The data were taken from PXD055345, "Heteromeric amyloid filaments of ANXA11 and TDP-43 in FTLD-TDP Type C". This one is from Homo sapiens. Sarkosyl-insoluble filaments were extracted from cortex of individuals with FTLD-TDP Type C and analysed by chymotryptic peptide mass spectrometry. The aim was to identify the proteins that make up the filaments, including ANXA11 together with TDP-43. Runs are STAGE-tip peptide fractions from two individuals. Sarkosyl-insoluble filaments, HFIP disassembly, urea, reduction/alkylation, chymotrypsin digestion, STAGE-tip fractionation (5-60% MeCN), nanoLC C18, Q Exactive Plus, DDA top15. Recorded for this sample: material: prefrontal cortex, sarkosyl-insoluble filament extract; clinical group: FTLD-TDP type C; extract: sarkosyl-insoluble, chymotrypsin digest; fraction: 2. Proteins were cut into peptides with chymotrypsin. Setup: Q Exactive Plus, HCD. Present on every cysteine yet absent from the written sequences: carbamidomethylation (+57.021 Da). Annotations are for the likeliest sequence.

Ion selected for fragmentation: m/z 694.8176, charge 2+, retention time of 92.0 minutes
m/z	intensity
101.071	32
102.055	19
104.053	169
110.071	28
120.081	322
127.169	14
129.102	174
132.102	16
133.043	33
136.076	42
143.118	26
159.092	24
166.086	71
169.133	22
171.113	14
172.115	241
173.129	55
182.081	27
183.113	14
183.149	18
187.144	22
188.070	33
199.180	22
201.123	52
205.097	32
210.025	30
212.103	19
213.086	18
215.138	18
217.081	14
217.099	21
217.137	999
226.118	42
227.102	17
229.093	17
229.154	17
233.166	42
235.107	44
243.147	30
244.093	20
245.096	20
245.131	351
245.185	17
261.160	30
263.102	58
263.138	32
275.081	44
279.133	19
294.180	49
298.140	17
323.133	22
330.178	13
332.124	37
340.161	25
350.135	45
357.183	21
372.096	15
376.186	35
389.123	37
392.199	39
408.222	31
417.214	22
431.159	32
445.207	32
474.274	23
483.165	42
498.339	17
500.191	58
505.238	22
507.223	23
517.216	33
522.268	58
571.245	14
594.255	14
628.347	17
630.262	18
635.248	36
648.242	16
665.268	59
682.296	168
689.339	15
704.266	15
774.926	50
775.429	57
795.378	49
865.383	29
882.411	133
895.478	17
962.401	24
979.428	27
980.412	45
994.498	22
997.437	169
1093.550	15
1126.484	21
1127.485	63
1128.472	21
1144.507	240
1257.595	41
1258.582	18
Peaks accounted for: y1 +F (166.086) | y2 +K (294.180) | y3 +N (408.222) | y4 +N (522.268) | y5 +C (682.296) | y6 +I (795.378) | y7 +S (882.411) | y8 +D (997.437) | y9 +F (1144.507) | y10 +L (1257.595) | b2 +ML (245.131) | b3 +F (392.199) | b4 +D (507.223) | b5 +S (594.255) | y4-NH3 (505.238) | y5-NH3 (665.268) | y7-NH3 (865.383) | y8-H2O (979.428) | y8-NH3 (980.412) | y9-H2O (1126.484) | y9-NH3 (1127.485) | a2 (217.137) | internal SI-CO (173.129) | internal SI-H2O (183.113) | internal SI (201.123) | internal NN (229.093) | internal LF-CO (233.166) | internal FD-CO (235.107) | internal LF (261.160) | internal FD (263.102) | internal CN (275.081) | internal FDS-H2O (332.124) | internal FDS (350.135) | internal LFD (376.186) | internal CNN (389.123) | internal CNNK (517.216) | immonium M (104.053) | immonium F (120.081) | immonium C(cam) (133.043)
Proposed sequence: MLFDSICNNKF (prob. 99%)
Mods: only the fixed ones
Chemical formula: C61H93N15O18S2
Precursor mass error: -4.2 ppm
Bonds covered: 10 of 10
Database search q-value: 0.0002
Protein match: Guanine nucleotide-binding protein G(o) subunit alpha (GNAO1, P09471)
Taxon: Homo sapiens
Residues whose order the peaks leave open: none